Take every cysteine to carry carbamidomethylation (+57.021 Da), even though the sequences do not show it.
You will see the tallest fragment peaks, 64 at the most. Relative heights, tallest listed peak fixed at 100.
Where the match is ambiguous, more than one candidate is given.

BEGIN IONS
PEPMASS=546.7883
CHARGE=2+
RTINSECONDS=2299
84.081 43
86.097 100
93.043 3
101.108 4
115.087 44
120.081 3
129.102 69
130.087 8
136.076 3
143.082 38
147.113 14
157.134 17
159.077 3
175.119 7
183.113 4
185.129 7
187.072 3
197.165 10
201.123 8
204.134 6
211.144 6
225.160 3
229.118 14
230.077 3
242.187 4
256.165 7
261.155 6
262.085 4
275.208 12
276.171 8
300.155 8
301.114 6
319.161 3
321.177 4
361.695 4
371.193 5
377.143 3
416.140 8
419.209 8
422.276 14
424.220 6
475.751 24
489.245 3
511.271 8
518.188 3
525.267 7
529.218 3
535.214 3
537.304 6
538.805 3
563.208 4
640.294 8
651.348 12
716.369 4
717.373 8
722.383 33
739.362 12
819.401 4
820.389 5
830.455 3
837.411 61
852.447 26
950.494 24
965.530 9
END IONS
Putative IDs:
1. AALDANDFKK (firm)
Calculated monoisotopic mass: 1091.5611 Da; Mass error: +0.8 ppm; Matched intensity: 80%; Backbone bonds with an ion: 9 of 9; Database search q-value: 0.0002; From protein: MotA/TolQ/ExbB proton channel family protein (PBR_1102, D8E012); Position in protein: 109-118; Measured neutral mass: 1091.562 Da; Order taken from the database: none
Assignments: immonium K-NH3 84.081 | immonium L/I 86.097 | immonium K 101.108 | a2 115.087 | immonium F 120.081 | y1-H2O 129.102 | y1-NH3 130.087 | b2 143.082 | y1 147.113 | int. AL-CO 157.134 | int. DA-CO 159.077 | int. AL 185.129 | int. DA 187.072 | int. LD-CO 201.123 | int. LD 229.118 | int. ND 230.077 | b3 256.165 | y2 275.208 | int. FK 276.171 | int. ALD 300.155 | int. DAN 301.114 | y6²⁺ 361.695 | b4 371.193 | int. NDF 377.143 | int. DAND 416.140 | y7²⁺ 419.209 | y3 422.276 | b5-H2O 424.220 | y8²⁺ 475.751 | y9²⁺ 511.271 | y4 537.304 | y5 651.348 | y6 722.383 | y7-H2O 819.401 | y7-NH3 820.389 | y7 837.411 | y8 950.494
Another precursor seems to contribute: KIIVDTYGGK, charge 2, m/z 547.32; its peaks: y2 204.134 | b2 242.187 | y3 261.155 | y5 525.267 | y6 640.294 | y7 739.362 | y8 852.447 | y9 965.530

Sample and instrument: The sample derives from Segatella baroniae B14. Sample conditions: strain: B14; material: cells; medium: M2-B. Protease for the digest: trypsin. Data were collected with HCD fragmentation on Q Exactive HF.